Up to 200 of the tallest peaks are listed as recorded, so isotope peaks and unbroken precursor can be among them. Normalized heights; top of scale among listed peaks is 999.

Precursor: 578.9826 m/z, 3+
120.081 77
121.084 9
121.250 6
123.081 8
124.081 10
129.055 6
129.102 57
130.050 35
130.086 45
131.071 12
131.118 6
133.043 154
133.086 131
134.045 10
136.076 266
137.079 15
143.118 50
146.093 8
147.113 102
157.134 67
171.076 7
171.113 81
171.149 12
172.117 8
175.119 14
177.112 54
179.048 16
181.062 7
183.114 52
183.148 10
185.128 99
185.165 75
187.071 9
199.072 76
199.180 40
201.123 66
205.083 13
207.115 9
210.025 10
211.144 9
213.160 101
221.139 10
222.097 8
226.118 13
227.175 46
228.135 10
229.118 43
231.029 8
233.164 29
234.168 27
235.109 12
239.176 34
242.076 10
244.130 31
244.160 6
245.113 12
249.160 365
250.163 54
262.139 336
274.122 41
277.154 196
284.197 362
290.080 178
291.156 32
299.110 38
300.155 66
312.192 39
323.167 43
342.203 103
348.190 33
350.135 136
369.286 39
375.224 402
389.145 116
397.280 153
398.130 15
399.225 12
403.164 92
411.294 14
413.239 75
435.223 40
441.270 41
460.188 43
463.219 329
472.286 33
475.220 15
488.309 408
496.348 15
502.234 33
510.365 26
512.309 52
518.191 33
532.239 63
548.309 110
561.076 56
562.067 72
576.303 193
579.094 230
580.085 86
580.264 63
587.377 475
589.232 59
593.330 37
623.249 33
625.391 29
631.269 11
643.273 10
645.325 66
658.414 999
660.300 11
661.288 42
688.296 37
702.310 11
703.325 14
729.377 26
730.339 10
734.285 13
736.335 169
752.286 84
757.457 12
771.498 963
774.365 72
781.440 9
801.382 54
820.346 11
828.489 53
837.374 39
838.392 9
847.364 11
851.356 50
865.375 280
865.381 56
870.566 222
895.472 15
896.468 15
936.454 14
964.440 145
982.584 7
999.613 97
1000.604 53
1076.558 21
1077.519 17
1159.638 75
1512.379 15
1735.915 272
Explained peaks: 658.41 -> y6; 771.50 -> y7; 587.38 -> y5; 488.31 -> y4; 375.22 -> y3; 249.16 -> a2; 284.20 -> internal VLA; 262.14 -> y2; 463.22 -> b4; 865.38 -> b7; 136.08 -> Imm-Y; 870.57 -> y8; 277.15 -> b2; 576.30 -> b5; 290.08 -> internal C[Carbamidomethyl]E; 736.34 -> b6; 133.04 -> Imm-C(cam); 397.28 -> internal LAVL; 964.44 -> b8; 350.14 -> internal YAD; 548.31 -> a5; 342.20 -> internal EVL; 147.11 -> y1; 213.16 -> internal VL; 185.13 -> internal LA; 999.61 -> y9; 403.16 -> internal IC[Carbamidomethyl]E; 171.11 -> internal AV; 413.24 -> internal EVLA; 185.17 -> internal VL-CO; 1159.64 -> y10; 157.13 -> internal LA-CO; 300.16 -> internal ADI; 201.12 -> internal DI-CO; 129.10 -> y1-H2O; 250.16 -> a2 iso1; 143.12 -> internal AV-CO; 227.18 -> internal LL; 130.09 -> y1-NH3; 229.12 -> internal DI; 460.19 -> internal ADIC[Carbamidomethyl]; 441.27 -> internal VLLD; 274.12 -> internal IC[Carbamidomethyl]; 199.18 -> internal LL-CO; 435.22 -> a4; 502.23 -> internal IC[Carbamidomethyl]EV; 348.19 -> b3; 518.19 -> internal DIC[Carbamidomethyl]E; 244.13 -> y2-H2O; 1077.52 -> b9; 137.08 -> Imm-Y iso1; 936.45 -> a8; 235.11 -> internal YA; 245.11 -> y2-NH3; 847.36 -> b7-H2O; 134.05 -> Imm-C(cam) iso1; 187.07 -> internal AD; 172.12 -> internal AV iso1; 982.58 -> y9-NH3
Proposed peptide: LYADIC[Carbamidomethyl]EVLAVLLDK (confidence 99%)
Chemical formula: C79H131N17O24S
Calculated monoisotopic mass: 1733.9274 Da
Intensity explained: 74%
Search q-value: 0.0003

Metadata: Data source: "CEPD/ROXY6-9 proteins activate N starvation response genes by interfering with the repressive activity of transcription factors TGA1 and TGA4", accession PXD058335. The sample was obtained from Arabidopsis thaliana. Sample details: strain: Col-0; material: root; treatment: biotin 150 µM, 1 h; extract: streptavidin pull-down of biotinylated proteins. The protein sample was treated with trypsin for digestion. Tandem mass spectra were obtained on Q Exactive HF. Multiply charged fragments may be listed at their singly charged m/z, since the data were charge-deconvoluted.